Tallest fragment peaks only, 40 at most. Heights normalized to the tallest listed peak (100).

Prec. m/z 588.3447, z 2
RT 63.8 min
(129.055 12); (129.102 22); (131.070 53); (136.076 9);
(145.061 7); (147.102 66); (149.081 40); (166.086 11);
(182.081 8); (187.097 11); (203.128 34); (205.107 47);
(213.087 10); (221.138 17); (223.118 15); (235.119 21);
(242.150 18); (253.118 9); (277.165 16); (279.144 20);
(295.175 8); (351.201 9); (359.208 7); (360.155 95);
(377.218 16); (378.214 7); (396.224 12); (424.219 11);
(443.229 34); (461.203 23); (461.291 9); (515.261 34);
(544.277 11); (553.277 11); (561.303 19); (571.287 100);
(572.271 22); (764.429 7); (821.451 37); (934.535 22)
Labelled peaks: 136.076 imm. Y, 182.081 y1, 242.150 b3, 764.429 y6, 821.451 y7, 934.535 y8
Best match: AAVIGDVIRVY, fairly high
PTMs: none
Elemental formula: C54H90N14O15
Calculated mass: 1174.6710 Da
Precursor mass error: +3.3 ppm
Explained intensity: 11%
Organism: Homo sapiens
Order taken from the database: A1-V3, D6-V10

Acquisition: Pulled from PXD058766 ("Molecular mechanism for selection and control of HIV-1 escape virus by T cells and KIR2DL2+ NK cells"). Species listed for the study: Homo sapiens and Human immunodeficiency virus 1. Sample details: strain: CD4.221-C*12:02; material: B lymphoblastoid cells; treatment: HIV-1 NL4-3 PolV472A infection; genotype: virus Pol V472A mutant; time: 3 days post infection; extract: HLA class I peptides (W6/32 immunoprecipitation); fraction: odd fraction pool. These peptides were analyzed without prior protease digestion. Data were collected on Q Exactive HF.